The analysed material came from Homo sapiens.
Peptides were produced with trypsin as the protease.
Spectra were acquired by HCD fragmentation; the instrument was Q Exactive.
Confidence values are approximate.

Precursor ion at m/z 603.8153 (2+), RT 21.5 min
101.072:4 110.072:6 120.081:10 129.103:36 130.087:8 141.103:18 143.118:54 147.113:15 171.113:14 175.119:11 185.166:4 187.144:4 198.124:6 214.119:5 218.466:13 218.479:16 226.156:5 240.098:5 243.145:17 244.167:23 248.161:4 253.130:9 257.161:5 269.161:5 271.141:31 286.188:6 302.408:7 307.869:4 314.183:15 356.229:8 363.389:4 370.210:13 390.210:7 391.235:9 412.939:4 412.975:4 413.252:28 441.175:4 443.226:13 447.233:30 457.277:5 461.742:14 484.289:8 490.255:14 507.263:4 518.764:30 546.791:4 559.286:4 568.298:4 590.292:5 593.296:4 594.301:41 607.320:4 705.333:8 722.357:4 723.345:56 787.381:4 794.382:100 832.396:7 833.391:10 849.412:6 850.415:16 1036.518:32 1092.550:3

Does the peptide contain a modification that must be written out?
Yes, the peptide is modified: a diglycine remnant of ubiquitin on K3.

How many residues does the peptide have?
11 amino acid residues.

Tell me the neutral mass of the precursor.
1205.616 Da, calculated as (m/z − 1.00728) × 2.

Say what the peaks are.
{"120.08": "imm F", "143.12": "a2", "171.11": "b2", "175.12": "y1", "286.19": "int. K[+114.0429]A-28", "314.18": "int. K[+114.0429]A", "390.21": "y4", "413.25": "b3", "443.23": "int. K[+114.0429]AE", "447.23": "y5", "484.29": "b4", "518.76": "y9^2", "568.30": "y10^2", "590.29": "int. K[+114.0429]AEF", "594.30": "y6", "705.33": "y7-18", "723.35": "y7", "794.38": "y8", "1036.52": "y9"}

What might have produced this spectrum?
{"AVK[+114.0429]AEFGGGTR": "near certain, 99%"}

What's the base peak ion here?
m/z: 794.382 | Ion: y8 | Description: the last 8 residues (AEFGGGTR), charge 1+

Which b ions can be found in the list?
b2, b3 and b4.